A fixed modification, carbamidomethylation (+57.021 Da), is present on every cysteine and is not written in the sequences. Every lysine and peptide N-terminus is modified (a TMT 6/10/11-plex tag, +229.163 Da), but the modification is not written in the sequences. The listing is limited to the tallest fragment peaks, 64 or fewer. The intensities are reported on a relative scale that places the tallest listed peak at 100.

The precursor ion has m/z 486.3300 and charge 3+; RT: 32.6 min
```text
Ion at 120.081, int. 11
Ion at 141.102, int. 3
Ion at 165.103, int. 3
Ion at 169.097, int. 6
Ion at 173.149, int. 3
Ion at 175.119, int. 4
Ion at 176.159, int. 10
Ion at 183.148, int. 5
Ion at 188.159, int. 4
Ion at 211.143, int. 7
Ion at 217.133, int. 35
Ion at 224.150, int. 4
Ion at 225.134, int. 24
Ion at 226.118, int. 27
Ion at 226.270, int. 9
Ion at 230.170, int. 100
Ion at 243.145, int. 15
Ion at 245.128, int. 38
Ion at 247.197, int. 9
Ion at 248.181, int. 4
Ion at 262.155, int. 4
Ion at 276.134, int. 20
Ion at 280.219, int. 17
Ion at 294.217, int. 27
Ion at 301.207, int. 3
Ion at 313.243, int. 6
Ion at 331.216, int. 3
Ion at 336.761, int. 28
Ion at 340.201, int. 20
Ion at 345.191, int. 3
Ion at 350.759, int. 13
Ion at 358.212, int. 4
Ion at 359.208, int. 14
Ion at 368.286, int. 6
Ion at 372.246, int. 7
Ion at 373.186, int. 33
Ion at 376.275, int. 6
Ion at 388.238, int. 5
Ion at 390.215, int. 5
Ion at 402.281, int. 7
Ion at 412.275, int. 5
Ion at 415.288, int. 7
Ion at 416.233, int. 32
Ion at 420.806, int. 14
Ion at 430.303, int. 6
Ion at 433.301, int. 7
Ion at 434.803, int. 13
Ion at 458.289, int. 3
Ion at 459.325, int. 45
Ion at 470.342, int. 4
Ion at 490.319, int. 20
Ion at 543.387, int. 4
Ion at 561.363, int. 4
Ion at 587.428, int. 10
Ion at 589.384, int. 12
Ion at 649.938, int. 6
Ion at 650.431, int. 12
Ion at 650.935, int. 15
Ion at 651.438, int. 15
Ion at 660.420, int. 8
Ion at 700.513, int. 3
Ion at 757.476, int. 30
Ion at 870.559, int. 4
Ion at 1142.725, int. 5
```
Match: KIPAVGGK (high, 99%)
PTMs: only the fixed ones; Monoisotopic mass: 1455.9746 Da; Precursor error: -4.4 ppm; Cleavages seen: 7 of 7; Protein's organism: Homo sapiens; Precursor neutral mass: 1455.968 Da
Explained peaks: 230.170: cleaved tag | 294.217: b1 2+ | 350.759: b2 2+ | 376.275: y1 | 415.288: y2-H2O | 433.301: y2 | 434.803: b4 2+ | 490.319: y3 | 587.428: b1 | 589.384: y4 | 660.420: y5 | 700.513: b2 | 757.476: y6 | 870.559: y7

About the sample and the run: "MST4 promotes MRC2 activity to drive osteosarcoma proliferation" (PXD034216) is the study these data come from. The sample was prepared from Homo sapiens. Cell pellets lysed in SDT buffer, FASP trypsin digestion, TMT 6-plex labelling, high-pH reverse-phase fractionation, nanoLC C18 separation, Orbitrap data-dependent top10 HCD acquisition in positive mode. Conditions of this sample: strain: SaOS-2; material: osteosarcoma cells; tmt mix: MST4 overexpression and empty vector control, three replicates each. enzyme=trypsin. Instrument: Orbitrap Fusion, HCD.